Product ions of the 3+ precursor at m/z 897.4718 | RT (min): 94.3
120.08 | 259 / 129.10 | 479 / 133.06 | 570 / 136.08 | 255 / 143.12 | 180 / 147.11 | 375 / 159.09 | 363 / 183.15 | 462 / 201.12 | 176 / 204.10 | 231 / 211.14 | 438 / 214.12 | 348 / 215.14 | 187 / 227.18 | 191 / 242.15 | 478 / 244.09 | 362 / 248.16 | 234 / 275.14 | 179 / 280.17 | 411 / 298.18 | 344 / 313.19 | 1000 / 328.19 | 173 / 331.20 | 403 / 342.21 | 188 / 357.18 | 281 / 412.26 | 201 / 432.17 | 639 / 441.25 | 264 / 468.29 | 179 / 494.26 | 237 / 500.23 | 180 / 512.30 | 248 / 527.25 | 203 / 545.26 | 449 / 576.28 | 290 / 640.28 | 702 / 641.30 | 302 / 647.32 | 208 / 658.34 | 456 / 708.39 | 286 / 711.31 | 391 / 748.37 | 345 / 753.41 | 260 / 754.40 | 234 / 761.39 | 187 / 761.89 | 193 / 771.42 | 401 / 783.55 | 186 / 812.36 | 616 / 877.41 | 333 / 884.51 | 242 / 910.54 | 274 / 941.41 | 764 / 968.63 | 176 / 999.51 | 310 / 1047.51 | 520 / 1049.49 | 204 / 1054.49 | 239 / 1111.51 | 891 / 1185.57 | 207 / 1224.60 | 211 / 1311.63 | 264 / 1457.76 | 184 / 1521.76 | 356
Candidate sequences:
1) STNEILLLDVAPLSLGIETAGGM[Oxidation]MTK, toss-up, 55%
2) STNEILLLDVAPLSLGIETAGGMM[Oxidation]TK, toss-up, 40%
Matched peaks (best match): y1 at 147.11 | y2 at 248.16 | y6 at 640.28 | y7 at 711.31 | y8 at 812.36 | y9 at 941.41 | y10 at 1054.49 | y11 at 1111.51 | y12 at 1224.60 | y13 at 1311.63 | y15 at 1521.76 | y15 2+ at 761.39 | b4 at 432.17 | b5 at 545.26 | b6 at 658.34 | b7 at 771.42 | b8 at 884.51 | y1-H2O at 129.10 | y6-CH4SO at 576.28 | y7-CH4SO at 647.32 | y8-CH4SO at 748.37 | y9-CH4SO at 877.41 | y11-CH4SO at 1047.51 | y15-CH4SO at 1457.76 | b5-H2O at 527.25 | b7-H2O at 753.41 | b7-NH3 at 754.40 | a3 at 275.14 | int. PLS-H2O at 280.17 | int. PLS at 298.18 | int. LDV at 328.19 | int. LLD at 342.21 | int. NEI at 357.18 | y15 2+ M+1 at 761.89

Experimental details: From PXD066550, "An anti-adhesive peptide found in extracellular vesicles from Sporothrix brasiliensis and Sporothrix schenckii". Organism of origin: Sporothrix sp. EVs lyophilized, bead-lysed in 8 M urea, reduced (DTT), alkylated (iodoacetamide), trypsin-digested, stage-tip desalted; nanoLC C18 90-min gradient on Orbitrap Exploris 480, DDA with HCD. The digest was prepared with trypsin. Fragment spectra were generated by HCD and measured on Orbitrap Exploris 480.